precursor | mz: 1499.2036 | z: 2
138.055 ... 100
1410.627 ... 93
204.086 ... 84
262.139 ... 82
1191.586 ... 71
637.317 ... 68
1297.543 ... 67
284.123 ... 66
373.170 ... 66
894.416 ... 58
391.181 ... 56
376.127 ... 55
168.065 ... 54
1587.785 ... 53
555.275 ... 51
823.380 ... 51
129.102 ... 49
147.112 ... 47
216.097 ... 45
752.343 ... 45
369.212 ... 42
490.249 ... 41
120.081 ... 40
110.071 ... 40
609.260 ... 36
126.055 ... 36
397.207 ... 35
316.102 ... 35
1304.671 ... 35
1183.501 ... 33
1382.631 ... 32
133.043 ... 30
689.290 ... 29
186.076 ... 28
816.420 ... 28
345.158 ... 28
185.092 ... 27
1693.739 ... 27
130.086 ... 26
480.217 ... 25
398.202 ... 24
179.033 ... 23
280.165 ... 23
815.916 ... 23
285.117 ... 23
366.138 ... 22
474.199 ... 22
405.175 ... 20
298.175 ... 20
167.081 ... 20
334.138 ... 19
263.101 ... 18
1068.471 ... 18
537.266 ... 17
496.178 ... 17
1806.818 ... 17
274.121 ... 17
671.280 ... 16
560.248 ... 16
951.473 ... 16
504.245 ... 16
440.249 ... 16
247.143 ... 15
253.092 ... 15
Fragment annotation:
  147.112 y1+
  262.139 y2+
  391.181 y3+
  490.249 y4+
  637.317 y5+
  752.343 y6+
  823.380 y7+
  894.416 y8+
  1191.586 y11+
  1304.671 y12+
  1587.785 y15+
  216.097 b2+
  376.127 b3+
  560.248 b5+
  689.290 b6+
  1068.471 b9+
  1183.501 b10+
  1297.543 b11+
  1410.627 b12+
  1693.739 b15+
  1806.818 b16+
  129.102 y1-H2O+
  130.086 y1-NH3+
  373.170 y3-H2O+
  671.280 b6-H2O+
  1382.631 a12+
  167.081 PS-H2O internal
  185.092 PS internal
  247.143 FV internal
  253.092 HD internal
  263.101 DF internal
  274.121 C(cam)L internal
  280.165 LPS-H2O internal
  284.123 PAD internal
  298.175 LPS internal
  334.138 ADF internal
  345.158 C(cam)LA internal
  369.212 PSIA internal
  397.207 IPAD internal
  405.175 AADF internal
  440.249 PSIAA internal
  474.199 C(cam)LAE internal
  480.217 HDNI internal
  496.178 EHDN internal
  555.275 PSIAAD internal
  110.071 imm. H
  120.081 imm. F
  133.043 imm. C(cam)
Peptide call: SQC(cam)LAEIEHDNIPADLPSIAADFVEDK
Est. probability: 99%
Calculated monoisotopic mass: 2996.4073 Da
Precursor mass error: -4.9 ppm
Matched intensity: 76%
Cleavages seen: 18 of 26
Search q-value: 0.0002
Source protein: Albumin (Alb, P02770)
Protein positions: 311-337
Protein's organism: Rattus norvegicus
Measured neutral mass: 2996.393 Da

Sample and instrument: Taxonomy: Rattus norvegicus. Conditions of this sample: method: nanoLC-MS/MS, data-dependent acquisition, label-free. Protein digestion was performed with trypsin.